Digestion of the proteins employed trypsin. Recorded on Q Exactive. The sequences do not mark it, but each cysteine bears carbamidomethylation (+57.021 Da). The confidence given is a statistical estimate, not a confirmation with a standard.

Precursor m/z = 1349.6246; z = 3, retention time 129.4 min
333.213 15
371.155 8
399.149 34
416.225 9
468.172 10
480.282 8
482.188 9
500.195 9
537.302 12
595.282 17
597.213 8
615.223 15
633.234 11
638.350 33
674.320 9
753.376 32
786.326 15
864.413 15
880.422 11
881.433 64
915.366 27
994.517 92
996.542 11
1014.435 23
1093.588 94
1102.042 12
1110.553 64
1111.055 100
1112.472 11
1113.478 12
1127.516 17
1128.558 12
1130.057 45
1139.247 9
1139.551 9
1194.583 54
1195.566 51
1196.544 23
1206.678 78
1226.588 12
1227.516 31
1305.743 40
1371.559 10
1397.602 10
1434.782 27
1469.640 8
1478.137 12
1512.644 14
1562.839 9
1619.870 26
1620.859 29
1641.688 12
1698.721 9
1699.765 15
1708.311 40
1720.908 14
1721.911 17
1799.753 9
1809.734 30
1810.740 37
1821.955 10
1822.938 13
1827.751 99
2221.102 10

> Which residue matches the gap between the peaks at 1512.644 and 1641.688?
The interval measures 129.044 and matches glutamate (E), residue mass 129.043.

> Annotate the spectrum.
  333.213 y3
  399.149 b4-18
  480.282 y4
  500.195 int. PGDET
  537.302 y5
  595.282 int. PPREN(+0.98)
  615.223 b6-18
  633.234 b6
  638.350 y6
  753.376 y7
  864.413 y8-17
  881.433 y8
  994.517 y9
  1093.588 y10
  1102.042 y21-17^2
  1110.553 y21^2
  1111.055 y21^2 13C
  1194.583 y23-18^2
  1206.678 y11
  1227.516 b11
  1305.743 y12
  1371.559 b26^2
  1434.782 y13
  1512.644 b14
  1562.839 y14
  1619.870 y15
  1620.859 y15 13C
  1641.688 b15
  1698.721 b16
  1720.908 y16
  1721.911 y16 13C
  1799.753 a17
  1809.734 b17-18
  1810.740 b17-17
  1821.955 y17
  1827.751 b17

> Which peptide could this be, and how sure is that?
EEGTSEPPREN(+0.98)GLDEGEPGDETTGQEVIVIQDTGFSVK
How sure: 85%

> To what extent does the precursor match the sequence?
Error +3.0 ppm vs. calculated m/z 1349.6206.

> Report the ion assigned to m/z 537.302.
The peak at m/z 537.302 comes from y5, that is, the last 5 residues (GFSVK), charge 1+.